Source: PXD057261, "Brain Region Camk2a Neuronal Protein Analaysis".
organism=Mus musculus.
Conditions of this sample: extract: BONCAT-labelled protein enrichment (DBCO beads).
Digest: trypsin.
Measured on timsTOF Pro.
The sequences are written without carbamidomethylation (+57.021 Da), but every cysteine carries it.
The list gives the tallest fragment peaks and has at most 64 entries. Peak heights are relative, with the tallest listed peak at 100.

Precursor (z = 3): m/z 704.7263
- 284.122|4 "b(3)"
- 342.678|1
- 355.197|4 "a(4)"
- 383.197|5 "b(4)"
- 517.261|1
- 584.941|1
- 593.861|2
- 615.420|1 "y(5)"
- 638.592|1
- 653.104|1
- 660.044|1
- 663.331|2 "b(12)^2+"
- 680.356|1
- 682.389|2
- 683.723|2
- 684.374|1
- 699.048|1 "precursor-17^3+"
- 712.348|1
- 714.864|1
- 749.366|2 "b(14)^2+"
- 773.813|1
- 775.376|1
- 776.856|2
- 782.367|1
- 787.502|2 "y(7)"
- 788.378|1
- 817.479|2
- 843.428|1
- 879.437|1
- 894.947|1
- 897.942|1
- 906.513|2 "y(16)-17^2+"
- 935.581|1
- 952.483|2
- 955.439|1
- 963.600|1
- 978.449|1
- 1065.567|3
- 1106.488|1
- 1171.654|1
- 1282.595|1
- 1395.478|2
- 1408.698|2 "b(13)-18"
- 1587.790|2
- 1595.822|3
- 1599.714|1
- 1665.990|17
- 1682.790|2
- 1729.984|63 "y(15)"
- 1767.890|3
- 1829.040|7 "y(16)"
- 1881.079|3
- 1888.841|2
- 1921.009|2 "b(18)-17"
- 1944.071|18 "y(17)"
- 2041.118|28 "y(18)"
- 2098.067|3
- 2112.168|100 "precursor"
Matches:
1) APDVPM(ox)RPGQLFTATLLLR, probability 0.90
Modifications: oxidation on M6 | Calculated monoisotopic mass: 2111.1561 Da | Matched intensity: 75% | Backbone bonds with an ion: 6 of 18 | Protein: Transmembrane protein 132A (Tmem132a, Q922P8) | Location: 256-274 | Species: Mus musculus